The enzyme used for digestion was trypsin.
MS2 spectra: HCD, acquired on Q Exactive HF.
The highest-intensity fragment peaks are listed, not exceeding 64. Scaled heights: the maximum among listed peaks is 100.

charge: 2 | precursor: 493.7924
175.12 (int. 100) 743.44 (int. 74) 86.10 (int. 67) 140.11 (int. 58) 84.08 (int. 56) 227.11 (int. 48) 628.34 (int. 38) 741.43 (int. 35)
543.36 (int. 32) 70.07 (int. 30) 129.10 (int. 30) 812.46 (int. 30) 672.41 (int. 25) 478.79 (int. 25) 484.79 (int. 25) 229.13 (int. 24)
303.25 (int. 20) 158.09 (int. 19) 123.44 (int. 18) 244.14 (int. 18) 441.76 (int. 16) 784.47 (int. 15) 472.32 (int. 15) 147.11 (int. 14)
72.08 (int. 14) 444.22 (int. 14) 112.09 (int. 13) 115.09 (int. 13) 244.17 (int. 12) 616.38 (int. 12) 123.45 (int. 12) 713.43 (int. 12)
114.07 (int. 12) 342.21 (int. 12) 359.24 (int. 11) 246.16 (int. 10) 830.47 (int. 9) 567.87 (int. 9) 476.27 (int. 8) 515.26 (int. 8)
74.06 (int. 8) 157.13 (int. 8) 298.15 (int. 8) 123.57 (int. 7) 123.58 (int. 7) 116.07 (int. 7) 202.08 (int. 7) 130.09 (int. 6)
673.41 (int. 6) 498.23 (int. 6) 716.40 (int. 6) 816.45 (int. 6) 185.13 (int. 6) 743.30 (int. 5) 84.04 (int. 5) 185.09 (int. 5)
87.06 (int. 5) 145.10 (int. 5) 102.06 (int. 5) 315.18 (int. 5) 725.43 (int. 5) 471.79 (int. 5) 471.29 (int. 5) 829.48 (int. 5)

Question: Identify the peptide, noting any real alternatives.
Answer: SRAEALLAR
Match confidence: very high, 99%

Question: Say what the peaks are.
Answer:
  84.04 imm. E-H2O
  86.10 imm. L/I
  102.06 imm. E
  112.09 imm. R-NH3
  157.13 int(AL-CO)
  158.09 y1-NH3
  175.12 y1
  185.13 int(AL)
  227.11 b2-NH3
  229.13 y2-NH3
  244.14 b2
  246.16 y2
  298.15 b3-NH3
  315.18 b3
  342.21 y3-NH3
  359.24 y3
  441.76 y8-NH3^2
  444.22 b4
  472.32 y4
  484.79 precursor-H2O^2
  498.23 b5-NH3
  515.26 b5
  543.36 y5
  628.34 b6
  672.41 y6
  713.43 a7
  725.43 y7-H2O
  741.43 b7
  743.44 y7
  784.47 a8
  812.46 b8

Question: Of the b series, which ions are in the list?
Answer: b2, b3, b4, b5, b6, b7 and b8.

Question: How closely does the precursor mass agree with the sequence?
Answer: Theoretical m/z = 493.7907, thus error = +3.4 ppm.

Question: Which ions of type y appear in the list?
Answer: y1, y2, y3, y4, y5, y6 and y7.